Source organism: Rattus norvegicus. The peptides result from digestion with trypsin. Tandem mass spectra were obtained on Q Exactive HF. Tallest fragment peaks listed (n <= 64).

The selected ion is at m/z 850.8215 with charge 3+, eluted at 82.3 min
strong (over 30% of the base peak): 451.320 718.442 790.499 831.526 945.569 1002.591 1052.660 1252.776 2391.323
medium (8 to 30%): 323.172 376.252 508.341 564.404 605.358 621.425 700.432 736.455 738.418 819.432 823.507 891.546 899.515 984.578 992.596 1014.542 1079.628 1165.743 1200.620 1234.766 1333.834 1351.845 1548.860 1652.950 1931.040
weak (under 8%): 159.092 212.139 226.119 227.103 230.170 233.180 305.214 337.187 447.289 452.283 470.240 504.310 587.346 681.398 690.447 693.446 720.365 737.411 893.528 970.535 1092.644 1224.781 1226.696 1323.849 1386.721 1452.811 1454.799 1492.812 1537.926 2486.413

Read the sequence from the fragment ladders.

Neutral mass 2549.443 Da (precursor m/z 850.8215, 3+).

y series, read from the C-terminus, starting from water plus a proton (19.018):
y1 451.320: +432.302 = K(+304.21)
y2 564.404: +113.084 = L/I
y3 693.446: +129.042 = E
y4 790.499: +97.053 = P
y5 891.546: +101.047 = T
y6 992.596: +101.050 = T
y7 1079.628: +87.032 = S
y8 1226.696: +147.068 = F
y? 1548.860: +322.164 = a stretch that the mass alone does not identify
What is left from the last y ion to MH+: 1001.59 = a stretch that the mass alone does not identify

Reading from the N-terminal end, the b series starts at a proton (1.007):
b1 376.252: +375.245 = A with the terminal +304.21
b2 447.289: +71.037 = A
b3 504.310: +57.021 = G
b4 605.358: +101.048 = T
b5 718.442: +113.084 = L/I
b6 831.526: +113.084 = L/I
b7 945.569: +114.043 = N
b8 1002.591: +57.022 = G

Reading, N- to C-terminus: (tmtpro)-AAGTLLNG<322.164>FSTTPELK(tmtpro) (unresolved stretches are given as masses). Any L could be I.

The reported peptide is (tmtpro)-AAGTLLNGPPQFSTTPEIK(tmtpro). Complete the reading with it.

322.164 = PPQ (calculated 322.164)
The peptide's calculated mass is 2549.435 Da.

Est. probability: 99%
Marked peaks: 226.119 = int PQ; 227.103 = int PE; 305.214 = cleaved tag; 323.172 = int PPQ; 376.252 = b1; 447.289 = b2; 451.320 = y1; 470.240 = int PPQF; 504.310 = b3; 564.404 = y2; 587.346 = b4-H2O; 605.358 = b4; 690.447 = a5; 693.446 = y3; 700.432 = b5-H2O; 718.442 = b5; 790.499 = y4; 831.526 = b6; 891.546 = y5; 945.569 = b7; 984.578 = b8-H2O; 992.596 = y6; 1002.591 = b8; 1079.628 = y7; 1226.696 = y8; 1454.799 = b12-NH3; 1548.860 = y11